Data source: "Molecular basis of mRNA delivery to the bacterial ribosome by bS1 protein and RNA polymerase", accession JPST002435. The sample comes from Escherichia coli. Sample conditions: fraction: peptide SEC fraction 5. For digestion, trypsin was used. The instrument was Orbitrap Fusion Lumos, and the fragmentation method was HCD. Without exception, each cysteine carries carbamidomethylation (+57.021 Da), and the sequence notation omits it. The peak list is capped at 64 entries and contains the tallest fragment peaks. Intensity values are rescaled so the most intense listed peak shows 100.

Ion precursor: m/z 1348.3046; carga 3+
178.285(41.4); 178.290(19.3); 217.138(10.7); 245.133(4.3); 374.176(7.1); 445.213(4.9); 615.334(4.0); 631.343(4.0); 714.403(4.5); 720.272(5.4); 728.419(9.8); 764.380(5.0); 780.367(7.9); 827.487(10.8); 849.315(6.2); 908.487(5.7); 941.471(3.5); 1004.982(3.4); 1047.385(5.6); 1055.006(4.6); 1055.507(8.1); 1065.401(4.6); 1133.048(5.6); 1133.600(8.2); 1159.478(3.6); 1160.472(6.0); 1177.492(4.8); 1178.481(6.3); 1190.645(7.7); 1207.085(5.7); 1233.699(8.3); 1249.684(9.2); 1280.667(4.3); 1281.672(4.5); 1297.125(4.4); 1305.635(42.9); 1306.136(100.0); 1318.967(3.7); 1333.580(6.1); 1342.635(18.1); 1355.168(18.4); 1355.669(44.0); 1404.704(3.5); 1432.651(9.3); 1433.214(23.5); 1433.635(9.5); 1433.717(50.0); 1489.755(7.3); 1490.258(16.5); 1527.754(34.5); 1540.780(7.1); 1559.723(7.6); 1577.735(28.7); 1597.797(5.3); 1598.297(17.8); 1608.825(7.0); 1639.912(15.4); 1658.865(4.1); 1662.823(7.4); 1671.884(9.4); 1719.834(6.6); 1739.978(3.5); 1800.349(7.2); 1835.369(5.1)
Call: MIEACDEN[+0.9840]TIGVVPTFGVTYTGNYEFPQPLHDALDK
Estimated probability: 0.55
Close rivals: MIEACDENTIGVVPTFGVTYTGN[+0.9840]YEFPQPLHDALDK (0.05); MIEACDENTIGVVPTFGVTYTGNYEFPQPLHDALDK picked at isotope +1 (0.05)
Observed mass: 4041.892 Da
Annotation (best match): 908.487 (y8) | 1133.600 (y10) | 1280.667 (y11) | 1055.006 (y18++) | 1133.048 (y20++) | 1305.635 (y23++) | 1355.168 (y24++) | 1404.704 (y25++) | 1433.214 (y26++) | 1489.755 (y27++) | 1597.797 (y29++) | 1719.834 (y31++) | 1835.369 (y33++) | 245.133 (b2) | 374.176 (b3) | 445.213 (b4) | 720.272 (b6) | 849.315 (b7) | 1178.481 (b10) | 1433.635 (b13) | 1297.125 (y23-NH3++) | 1047.385 (b9-H2O) | 1160.472 (b10-H2O) | 217.138 (a2) | 1342.635 (parent-NH3+++) | 1055.507 (y18++ isotope) | 1281.672 (y11 isotope) | 1306.136 (y23++ isotope) | 1355.669 (y24++ isotope) | 1433.717 (y26++ isotope) | 1490.258 (y27++ isotope) | 1598.297 (y29++ isotope)